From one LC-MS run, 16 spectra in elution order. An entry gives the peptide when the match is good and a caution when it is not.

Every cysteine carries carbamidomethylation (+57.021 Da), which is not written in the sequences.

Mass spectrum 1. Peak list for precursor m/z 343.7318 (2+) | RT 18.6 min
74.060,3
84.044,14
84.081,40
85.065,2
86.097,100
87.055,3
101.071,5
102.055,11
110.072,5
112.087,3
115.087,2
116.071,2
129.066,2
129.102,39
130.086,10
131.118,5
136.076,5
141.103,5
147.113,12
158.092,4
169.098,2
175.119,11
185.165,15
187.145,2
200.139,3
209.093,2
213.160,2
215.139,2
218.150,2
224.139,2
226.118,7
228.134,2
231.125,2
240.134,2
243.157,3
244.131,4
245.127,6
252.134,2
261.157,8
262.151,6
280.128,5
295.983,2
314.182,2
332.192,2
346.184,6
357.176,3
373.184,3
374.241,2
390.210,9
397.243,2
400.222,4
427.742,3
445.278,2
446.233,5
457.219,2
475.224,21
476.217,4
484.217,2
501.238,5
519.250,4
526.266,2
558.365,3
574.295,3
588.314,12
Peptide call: KIAIGGK
Conf.: 0.75
Other possibilities: KLAIGGK, probability 0.10
The sequence fits with Ile and with Leu.
Precursor neutral mass: 685.449 Da
Matched peaks under the best match:
84.081: imm(K-NH3)
86.097: imm(L/I)
129.102: y1-H2O
130.086: y1-NH3
147.113: y1
228.134: int. IGG
244.131: y3-NH3
261.157: y3
374.241: y4
445.278: y5
558.365: y6

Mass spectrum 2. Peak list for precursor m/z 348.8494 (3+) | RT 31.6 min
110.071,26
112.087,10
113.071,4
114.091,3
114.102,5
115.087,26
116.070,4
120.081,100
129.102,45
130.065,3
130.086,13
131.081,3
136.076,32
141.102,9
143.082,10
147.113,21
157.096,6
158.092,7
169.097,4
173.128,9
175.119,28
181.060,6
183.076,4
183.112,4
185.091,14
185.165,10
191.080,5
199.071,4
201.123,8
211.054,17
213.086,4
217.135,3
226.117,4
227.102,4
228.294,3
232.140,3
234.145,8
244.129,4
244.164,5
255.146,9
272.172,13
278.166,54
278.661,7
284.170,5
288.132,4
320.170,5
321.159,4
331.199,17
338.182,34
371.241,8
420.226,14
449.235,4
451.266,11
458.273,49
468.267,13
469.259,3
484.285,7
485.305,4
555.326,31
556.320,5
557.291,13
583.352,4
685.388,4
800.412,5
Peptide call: FPDKPEPSK
Conf.: 0.95
Precursor error: -2.3 ppm
Source protein: Pseudouridine-5'-phosphatase (A0A8R2ANG6)
Precursor neutral mass: 1043.526 Da
Matched peaks:
120.081: imm(F)
129.102: y1-H2O
130.086: y1-NH3
147.113: y1
157.096: y3-H2O^2
217.135: a2
234.145: y2
331.199: y3
449.235: y8^2
557.291: y5
685.388: y6
800.412: y7

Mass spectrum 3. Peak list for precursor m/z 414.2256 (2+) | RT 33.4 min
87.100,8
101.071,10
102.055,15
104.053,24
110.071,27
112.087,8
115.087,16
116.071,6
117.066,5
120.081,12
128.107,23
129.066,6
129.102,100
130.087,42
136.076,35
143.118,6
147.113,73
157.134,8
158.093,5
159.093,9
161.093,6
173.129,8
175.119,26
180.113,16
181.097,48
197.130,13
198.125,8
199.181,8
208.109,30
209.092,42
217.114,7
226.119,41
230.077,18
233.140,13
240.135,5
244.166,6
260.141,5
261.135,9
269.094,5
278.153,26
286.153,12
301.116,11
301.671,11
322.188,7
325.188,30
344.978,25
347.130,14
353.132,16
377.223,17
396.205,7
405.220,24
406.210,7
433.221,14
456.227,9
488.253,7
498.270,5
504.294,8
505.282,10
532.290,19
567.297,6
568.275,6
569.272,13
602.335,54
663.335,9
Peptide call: QPPQVMK
Conf.: 0.90
Precursor error: -0.6 ppm
Precursor neutral mass: 826.437 Da
Matched peaks:
101.071: a1
104.053: imm(M)
129.102: y1-H2O
130.087: y1-NH3
147.113: y1
198.125: a2
208.109: b2-H2O
209.092: b2-NH3
226.119: b2
260.141: y2-H2O
278.153: y2
301.671: y5^2
325.188: int. PQV
377.223: y3
405.220: prec-H2O^2
433.221: b4-H2O
456.227: int. PQVM
488.253: y4-NH3
505.282: y4
532.290: b5-H2O
602.335: y5
663.335: b6-H2O

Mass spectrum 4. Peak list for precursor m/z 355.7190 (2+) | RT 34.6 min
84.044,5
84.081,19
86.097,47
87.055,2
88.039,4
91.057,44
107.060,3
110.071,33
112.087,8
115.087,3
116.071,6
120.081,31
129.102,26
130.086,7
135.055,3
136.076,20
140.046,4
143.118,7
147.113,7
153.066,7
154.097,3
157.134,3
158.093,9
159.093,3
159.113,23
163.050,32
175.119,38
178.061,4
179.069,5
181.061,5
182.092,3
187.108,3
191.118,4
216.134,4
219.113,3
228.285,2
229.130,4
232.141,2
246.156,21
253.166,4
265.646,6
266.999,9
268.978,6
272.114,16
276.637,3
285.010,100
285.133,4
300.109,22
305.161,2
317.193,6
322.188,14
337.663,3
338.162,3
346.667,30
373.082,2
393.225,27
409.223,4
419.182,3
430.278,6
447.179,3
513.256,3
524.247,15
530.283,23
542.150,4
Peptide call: not identified
Precursor neutral mass: 709.423 Da

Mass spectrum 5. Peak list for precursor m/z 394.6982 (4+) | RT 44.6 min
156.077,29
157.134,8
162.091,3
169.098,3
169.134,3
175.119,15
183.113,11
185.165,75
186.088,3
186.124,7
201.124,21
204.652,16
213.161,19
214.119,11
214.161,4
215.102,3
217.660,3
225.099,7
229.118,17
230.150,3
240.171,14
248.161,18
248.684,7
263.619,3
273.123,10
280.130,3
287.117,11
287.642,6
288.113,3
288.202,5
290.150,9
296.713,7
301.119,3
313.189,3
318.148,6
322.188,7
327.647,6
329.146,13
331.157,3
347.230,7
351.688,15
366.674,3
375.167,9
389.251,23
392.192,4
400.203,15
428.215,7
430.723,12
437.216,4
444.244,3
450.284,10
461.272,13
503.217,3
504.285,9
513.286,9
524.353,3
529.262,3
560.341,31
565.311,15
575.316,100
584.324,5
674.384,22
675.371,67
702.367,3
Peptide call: none found
Precursor neutral mass: 1574.764 Da

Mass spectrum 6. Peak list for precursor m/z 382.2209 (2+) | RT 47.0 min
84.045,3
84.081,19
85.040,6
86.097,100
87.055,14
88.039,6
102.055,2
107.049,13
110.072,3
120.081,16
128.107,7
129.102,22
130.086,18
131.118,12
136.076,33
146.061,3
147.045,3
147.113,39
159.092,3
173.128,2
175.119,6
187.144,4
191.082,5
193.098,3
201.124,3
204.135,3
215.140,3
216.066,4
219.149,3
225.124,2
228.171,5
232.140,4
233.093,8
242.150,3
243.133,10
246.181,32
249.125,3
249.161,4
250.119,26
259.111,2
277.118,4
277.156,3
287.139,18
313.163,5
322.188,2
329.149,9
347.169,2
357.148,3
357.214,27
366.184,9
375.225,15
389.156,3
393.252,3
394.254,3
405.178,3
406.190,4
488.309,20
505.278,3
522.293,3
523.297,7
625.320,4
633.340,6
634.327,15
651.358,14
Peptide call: IAGFEVK
Conf.: 0.45
Precursor neutral mass: 762.427 Da
Matched peaks:
84.045: imm(E-H2O)
84.081: imm(K-NH3)
86.097: imm(L/I)
102.055: imm(E)
120.081: imm(F)
129.102: y1-H2O
130.086: y1-NH3
147.113: y1
228.171: y2-H2O
242.150: b3
246.181: y2
357.214: y3-H2O
375.225: y3
405.178: int. AGFE
522.293: y4

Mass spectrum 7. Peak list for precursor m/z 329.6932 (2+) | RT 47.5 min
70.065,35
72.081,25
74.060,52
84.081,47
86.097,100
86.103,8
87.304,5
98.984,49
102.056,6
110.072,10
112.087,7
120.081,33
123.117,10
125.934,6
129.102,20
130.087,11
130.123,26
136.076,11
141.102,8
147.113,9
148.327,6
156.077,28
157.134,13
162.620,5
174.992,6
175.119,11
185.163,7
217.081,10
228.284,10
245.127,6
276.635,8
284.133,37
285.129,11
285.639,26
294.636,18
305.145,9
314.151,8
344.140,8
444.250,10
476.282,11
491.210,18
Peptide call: no reliable match
Precursor neutral mass: 657.372 Da

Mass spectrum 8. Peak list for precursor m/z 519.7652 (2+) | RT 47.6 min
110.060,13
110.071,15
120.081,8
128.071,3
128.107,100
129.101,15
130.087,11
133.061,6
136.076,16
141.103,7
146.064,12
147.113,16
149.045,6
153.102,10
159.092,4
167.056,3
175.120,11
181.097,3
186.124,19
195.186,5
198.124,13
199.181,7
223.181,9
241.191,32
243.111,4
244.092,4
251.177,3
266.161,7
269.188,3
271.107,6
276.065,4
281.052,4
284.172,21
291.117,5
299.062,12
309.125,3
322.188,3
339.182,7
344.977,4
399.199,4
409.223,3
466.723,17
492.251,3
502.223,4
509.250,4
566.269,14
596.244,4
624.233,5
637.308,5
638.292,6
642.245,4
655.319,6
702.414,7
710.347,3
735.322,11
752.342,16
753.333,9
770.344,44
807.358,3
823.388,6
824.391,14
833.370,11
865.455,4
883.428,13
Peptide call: unassigned
Precursor neutral mass: 1037.516 Da

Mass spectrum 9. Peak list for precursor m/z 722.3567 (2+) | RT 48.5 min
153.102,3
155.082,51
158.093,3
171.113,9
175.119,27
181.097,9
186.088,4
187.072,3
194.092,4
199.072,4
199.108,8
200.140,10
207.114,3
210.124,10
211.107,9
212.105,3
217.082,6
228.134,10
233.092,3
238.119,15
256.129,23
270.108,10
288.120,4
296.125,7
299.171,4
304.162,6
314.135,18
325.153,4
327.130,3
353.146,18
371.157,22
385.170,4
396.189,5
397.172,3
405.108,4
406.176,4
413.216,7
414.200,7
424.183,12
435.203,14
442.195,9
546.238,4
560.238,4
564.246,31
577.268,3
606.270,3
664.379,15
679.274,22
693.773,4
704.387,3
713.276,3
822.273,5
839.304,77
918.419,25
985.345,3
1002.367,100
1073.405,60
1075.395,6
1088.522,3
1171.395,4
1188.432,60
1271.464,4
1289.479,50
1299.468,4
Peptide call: NIQGIPSGASDQEK
Conf.: 0.50
Precursor neutral mass: 1442.699 Da
Matched peaks:
200.140: a2
210.124: b2-H2O
211.107: b2-NH3
228.134: b2
396.189: b4-NH3
413.216: b4
606.270: y5
918.419: y9
1088.522: y11
Another precursor seems to contribute: GPTDAYCDEMER, charge 2, m/z 722.28; its peaks: b2 155.082, y1 175.119, b3 256.129, y2 304.162, b4 371.157, y3 435.203, b5 442.195, y4 564.246, y5 679.274, y6 839.304, y7 1002.367, y8 1073.405, y9 1188.432, y10 1289.479

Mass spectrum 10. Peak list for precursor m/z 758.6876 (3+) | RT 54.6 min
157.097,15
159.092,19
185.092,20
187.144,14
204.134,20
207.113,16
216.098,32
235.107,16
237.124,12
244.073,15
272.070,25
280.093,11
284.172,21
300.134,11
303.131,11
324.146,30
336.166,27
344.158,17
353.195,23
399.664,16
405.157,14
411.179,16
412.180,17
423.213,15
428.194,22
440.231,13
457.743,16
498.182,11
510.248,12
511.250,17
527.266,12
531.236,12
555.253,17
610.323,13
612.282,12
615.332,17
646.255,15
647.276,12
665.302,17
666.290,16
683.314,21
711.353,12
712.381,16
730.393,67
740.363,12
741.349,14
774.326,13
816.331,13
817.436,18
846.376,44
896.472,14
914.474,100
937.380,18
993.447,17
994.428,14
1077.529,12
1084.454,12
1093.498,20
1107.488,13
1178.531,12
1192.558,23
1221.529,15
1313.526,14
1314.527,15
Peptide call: no reliable match
Precursor neutral mass: 2273.041 Da

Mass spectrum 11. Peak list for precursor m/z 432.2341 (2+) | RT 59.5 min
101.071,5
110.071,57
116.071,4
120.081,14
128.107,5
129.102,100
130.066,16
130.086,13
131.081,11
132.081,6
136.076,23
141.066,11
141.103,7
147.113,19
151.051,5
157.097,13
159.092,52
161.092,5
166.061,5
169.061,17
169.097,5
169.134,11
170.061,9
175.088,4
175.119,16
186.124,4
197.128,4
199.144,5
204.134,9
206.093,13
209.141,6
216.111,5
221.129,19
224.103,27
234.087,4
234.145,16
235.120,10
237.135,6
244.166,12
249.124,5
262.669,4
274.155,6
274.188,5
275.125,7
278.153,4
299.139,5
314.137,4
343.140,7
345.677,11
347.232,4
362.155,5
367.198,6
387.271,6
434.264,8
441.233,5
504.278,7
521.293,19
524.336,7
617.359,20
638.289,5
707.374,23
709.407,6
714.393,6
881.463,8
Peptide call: GVWSSLSK
Conf.: 0.98
Precursor error: -1.4 ppm
Precursor neutral mass: 862.454 Da
Matched peaks:
129.102: a2
130.086: y1-NH3
147.113: y1
157.097: b2
159.092: imm(W)
234.145: y2
345.677: y6-NH3^2
347.232: y3
434.264: y4
521.293: y5
707.374: y6

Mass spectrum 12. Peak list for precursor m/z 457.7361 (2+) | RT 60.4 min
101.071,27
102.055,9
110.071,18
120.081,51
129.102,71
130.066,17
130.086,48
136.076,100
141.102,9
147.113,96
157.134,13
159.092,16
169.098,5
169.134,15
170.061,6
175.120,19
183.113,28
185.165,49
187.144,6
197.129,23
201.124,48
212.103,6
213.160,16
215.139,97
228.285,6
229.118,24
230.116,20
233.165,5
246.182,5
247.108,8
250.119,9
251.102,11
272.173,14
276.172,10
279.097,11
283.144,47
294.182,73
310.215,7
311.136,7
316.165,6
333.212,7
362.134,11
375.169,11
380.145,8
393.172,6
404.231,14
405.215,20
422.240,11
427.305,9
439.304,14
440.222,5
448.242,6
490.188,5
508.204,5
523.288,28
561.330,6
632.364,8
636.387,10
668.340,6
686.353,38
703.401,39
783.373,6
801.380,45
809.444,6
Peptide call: LDYTQFK
Conf.: 0.99
Precursor error: +3.4 ppm
Precursor neutral mass: 913.458 Da
Matched peaks:
101.071: imm(Q)
120.081: imm(F)
129.102: y1-H2O
130.086: y1-NH3
136.076: imm(Y)
147.113: y1
201.124: a2
212.103: int. TQ-H2O
229.118: b2
230.116: int. TQ
251.102: int. DY-CO
276.172: y2-H2O
279.097: int. DY
294.182: y2
362.134: int. DYT-H2O
380.145: int. DYT
404.231: y3-H2O
405.215: y3-NH3
422.240: y3
508.204: int. DYTQ
523.288: y4
668.340: y5-H2O
686.353: y5
783.373: y6-H2O
801.380: y6
Another precursor seems to contribute: IVAALDSVK, charge 2, m/z 458.28; its peaks: b2 213.160, y2 246.182, y3 333.212, y4 448.242, y6 632.364, y7 703.401

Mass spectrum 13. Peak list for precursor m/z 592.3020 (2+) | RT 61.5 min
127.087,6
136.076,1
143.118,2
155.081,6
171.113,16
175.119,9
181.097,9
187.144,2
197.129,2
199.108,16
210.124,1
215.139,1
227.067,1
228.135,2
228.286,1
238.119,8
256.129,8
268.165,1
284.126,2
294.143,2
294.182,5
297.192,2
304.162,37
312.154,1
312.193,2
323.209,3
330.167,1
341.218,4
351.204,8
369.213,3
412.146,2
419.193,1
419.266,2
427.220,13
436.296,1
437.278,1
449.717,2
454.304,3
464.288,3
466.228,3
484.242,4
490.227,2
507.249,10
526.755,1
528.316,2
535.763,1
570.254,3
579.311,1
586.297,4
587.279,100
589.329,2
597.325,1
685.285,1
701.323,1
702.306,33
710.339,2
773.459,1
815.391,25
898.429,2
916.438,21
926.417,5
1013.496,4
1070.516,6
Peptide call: unidentified
Precursor neutral mass: 1182.589 Da
Some peaks fit a peptide that may have been co-isolated: LGPTLDPANER, charge 2, m/z 591.81; its peaks: b2 171.113, y1 175.119, b3 268.165, y2 304.162, b4 369.213, y5 586.297, b6 597.325, y6 701.323

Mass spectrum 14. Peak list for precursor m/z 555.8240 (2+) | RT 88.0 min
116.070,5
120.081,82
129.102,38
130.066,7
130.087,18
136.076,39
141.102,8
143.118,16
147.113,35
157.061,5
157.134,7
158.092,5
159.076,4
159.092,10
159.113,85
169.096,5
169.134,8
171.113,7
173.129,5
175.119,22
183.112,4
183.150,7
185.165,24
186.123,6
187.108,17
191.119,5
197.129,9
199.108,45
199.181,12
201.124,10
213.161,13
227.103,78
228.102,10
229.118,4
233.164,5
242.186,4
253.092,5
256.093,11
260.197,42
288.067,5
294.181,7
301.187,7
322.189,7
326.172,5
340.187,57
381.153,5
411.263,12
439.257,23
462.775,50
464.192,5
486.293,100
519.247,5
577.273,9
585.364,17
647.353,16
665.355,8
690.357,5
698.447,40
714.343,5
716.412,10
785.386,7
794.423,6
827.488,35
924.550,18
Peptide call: SVPELVPELK
Conf.: 0.98
Precursor error: +0.2 ppm
Source protein: RCC1-like domain-containing protein (101745928, A0A8R2C9M4)
Precursor neutral mass: 1109.633 Da
Matched peaks:
129.102: y1-H2O
130.087: y1-NH3
147.113: y1
159.113: a2
169.096: b2-H2O
187.108: b2
242.186: y2-H2O
260.197: y2
326.172: int. VPE
340.187: int. PEL
439.257: int. VPEL
462.775: y8^2
486.293: y4
585.364: y5
665.355: int. PELVPE
698.447: y6
827.488: y7
924.550: y8

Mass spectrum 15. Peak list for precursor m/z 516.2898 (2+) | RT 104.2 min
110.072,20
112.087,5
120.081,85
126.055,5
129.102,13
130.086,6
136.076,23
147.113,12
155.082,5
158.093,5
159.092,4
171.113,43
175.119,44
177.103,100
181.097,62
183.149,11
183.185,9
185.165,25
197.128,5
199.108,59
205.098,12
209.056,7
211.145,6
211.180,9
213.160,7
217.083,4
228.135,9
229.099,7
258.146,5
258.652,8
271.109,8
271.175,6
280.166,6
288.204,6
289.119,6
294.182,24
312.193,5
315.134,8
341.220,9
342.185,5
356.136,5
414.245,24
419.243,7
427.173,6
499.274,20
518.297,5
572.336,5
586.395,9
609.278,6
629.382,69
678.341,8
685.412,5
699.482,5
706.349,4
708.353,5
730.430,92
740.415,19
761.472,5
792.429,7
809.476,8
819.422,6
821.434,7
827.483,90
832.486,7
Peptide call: GFPTLPMLR
Conf.: 0.98
Precursor error: +1.6 ppm
Precursor neutral mass: 1030.565 Da
Matched peaks:
112.087: imm(R-NH3)
120.081: imm(F)
158.093: y1-NH3
171.113: int. PT-CO
175.119: y1
177.103: a2
181.097: int. PT-H2O
183.149: int. LP-CO
199.108: int. PT
205.098: b2
211.145: int. LP
229.099: int. PM
258.652: y4^2
271.175: y2-NH3
288.204: y2
294.182: int. PTL-H2O
312.193: int. PTL
342.185: int. LPM
414.245: y7^2
419.243: y3
499.274: y4-NH3
629.382: y5
730.430: y6
809.476: y7-H2O
827.483: y7

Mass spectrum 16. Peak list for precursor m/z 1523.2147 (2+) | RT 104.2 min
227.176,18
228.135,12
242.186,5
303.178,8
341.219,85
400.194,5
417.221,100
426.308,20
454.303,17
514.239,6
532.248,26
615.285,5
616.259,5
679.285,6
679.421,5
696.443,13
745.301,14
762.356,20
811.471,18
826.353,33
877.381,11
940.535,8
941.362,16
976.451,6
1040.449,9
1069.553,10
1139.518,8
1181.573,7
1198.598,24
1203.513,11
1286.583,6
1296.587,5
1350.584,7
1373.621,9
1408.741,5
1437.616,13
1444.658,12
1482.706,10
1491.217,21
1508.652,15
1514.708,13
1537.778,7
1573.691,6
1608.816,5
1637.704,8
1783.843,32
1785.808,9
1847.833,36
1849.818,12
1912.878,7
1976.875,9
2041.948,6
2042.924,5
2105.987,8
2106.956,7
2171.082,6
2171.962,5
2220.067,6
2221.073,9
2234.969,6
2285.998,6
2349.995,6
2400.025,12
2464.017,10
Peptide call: none found
Precursor neutral mass: 3044.415 Da
Some peaks fit a peptide that may have been co-isolated: LLNIKNDEEEPLEASFYVDFM[Oxidation]NNQR, charge 2, m/z 1522.72; its peaks: b2 227.176, y2 303.178, b3 341.219, y3 417.221, b4 454.303, b6 696.443, b7 811.471, b9 1069.553, b10 1198.598, b13 1537.778, b14 1608.816, b19 2220.067

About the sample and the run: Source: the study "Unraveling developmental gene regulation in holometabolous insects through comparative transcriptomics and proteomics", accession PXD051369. The sample was prepared from Bombyx mori. Sample conditions: material: whole animal; time: egg, freshly laid (white); stage: egg. Proteins were subjected to digestion with trypsin. Instrument: Orbitrap Exploris 480, HCD.